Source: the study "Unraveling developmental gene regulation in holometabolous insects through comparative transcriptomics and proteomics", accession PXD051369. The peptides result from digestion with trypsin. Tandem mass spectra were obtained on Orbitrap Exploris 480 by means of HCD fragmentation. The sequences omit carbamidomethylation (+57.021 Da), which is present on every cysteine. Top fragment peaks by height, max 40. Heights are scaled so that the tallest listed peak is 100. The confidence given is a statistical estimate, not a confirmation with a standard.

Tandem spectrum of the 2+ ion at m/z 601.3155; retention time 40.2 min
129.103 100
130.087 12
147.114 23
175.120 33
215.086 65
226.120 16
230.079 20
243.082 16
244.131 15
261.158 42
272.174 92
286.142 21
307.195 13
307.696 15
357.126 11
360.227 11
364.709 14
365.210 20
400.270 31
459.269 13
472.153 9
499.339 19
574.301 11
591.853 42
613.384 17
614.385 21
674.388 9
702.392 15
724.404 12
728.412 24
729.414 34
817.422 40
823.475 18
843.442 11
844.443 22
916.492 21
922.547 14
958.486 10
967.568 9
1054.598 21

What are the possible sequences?
DGLVDKDNGIR [0.99]

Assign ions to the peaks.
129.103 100 ?
130.087 12 ?
147.114 23 ?
175.120 33 y_1
215.086 65 ?
226.120 16 ?
230.079 20 ?
243.082 16 ?
244.131 15 ?
261.158 42 ?
272.174 92 ?
286.142 21 b_3
307.195 13 ?
307.696 15 ?
357.126 11 ?
360.227 11 ?
364.709 14 ?
365.210 20 ?
400.270 31 ?
459.269 13 y_4
472.153 9 ?
499.339 19 ?
574.301 11 y_5
591.853 42 ?
613.384 17 ?
614.385 21 ?
674.388 9 ?
702.392 15 y_6
724.404 12 ?
728.412 24 ?
729.414 34 ?
817.422 40 y_7
823.475 18 ?
843.442 11 ?
844.443 22 ?
916.492 21 y_8
922.547 14 ?
958.486 10 ?
967.568 9 ?
1054.598 21 ?

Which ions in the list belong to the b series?
b3.

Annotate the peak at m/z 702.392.
The ion y_6 gives the peak at m/z 702.392; it corresponds to the last 6 residues (KDNGIR), charge 1+.

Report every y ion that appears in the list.
y1, y4, y5, y6, y7 and y8.